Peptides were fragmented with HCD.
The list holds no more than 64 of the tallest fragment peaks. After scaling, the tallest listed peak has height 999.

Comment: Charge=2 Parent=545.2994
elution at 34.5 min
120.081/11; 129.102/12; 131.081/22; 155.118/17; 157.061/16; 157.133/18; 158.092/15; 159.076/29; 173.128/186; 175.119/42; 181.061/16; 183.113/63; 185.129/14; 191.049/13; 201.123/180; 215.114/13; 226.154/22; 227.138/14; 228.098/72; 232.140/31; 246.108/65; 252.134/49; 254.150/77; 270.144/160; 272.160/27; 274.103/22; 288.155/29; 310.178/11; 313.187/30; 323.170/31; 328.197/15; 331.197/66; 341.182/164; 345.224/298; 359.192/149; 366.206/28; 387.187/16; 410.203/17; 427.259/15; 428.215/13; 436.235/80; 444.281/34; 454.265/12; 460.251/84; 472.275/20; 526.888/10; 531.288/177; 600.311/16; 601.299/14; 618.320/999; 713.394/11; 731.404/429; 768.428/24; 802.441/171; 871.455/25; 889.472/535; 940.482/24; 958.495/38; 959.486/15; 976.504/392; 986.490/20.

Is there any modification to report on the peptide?
The answer is no.

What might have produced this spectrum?
ISSAISADLGR
Certainty: confident
Alternative assignments: none found

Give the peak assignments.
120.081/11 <?>; 129.102/12 <?>; 131.081/22 <SA-CO internal>; 155.118/17 <?>; 157.061/16 <?>; 157.133/18 <AI-CO internal>; 158.092/15 <y1-NH3>; 159.076/29 <SA internal>; 173.128/186 <a2>; 175.119/42 <y1>; 181.061/16 <?>; 183.113/63 <b2-H2O>; 185.129/14 <AI internal>; 191.049/13 <?>; 201.123/180 <b2>; 215.114/13 <y2-NH3>; 226.154/22 <?>; 227.138/14 <?>; 228.098/72 <SSA-H2O internal>; 232.140/31 <y2>; 246.108/65 <SSA internal>; 252.134/49 <?>; 254.150/77 <SAI-H2O internal>; 270.144/160 <b3-H2O>; 272.160/27 <SAI internal>; 274.103/22 <SAD internal>; 288.155/29 <b3>; 310.178/11 <?>; 313.187/30 <?>; 323.170/31 <?>; 328.197/15 <y3-NH3>; 331.197/66 <a4>; 341.182/164 <b4-H2O>; 345.224/298 <y3>; 359.192/149 <b4>; 366.206/28 <y7++>; 387.187/16 <ISAD internal>; 410.203/17 <?>; 427.259/15 <?>; 428.215/13 <?>; 436.235/80 <y9-H2O++>; 444.281/34 <a5>; 454.265/12 <b5-H2O>; 460.251/84 <y4>; 472.275/20 <b5>; 526.888/10 <?>; 531.288/177 <y5>; 600.311/16 <y6-H2O>; 601.299/14 <y6-NH3>; 618.320/999 <y6>; 713.394/11 <y7-H2O>; 731.404/429 <y7>; 768.428/24 <?>; 802.441/171 <y8>; 871.455/25 <y9-H2O>; 889.472/535 <y9>; 940.482/24 <?>; 958.495/38 <y10-H2O>; 959.486/15 <y10-NH3>; 976.504/392 <y10>; 986.490/20 <?>.

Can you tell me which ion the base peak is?
The ion y6 accounts for m/z 618.320: the last 6 residues (SADLGR), charge 1+.

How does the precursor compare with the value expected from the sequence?
A theoretical m/z of 545.2986 puts the error at +1.5 ppm.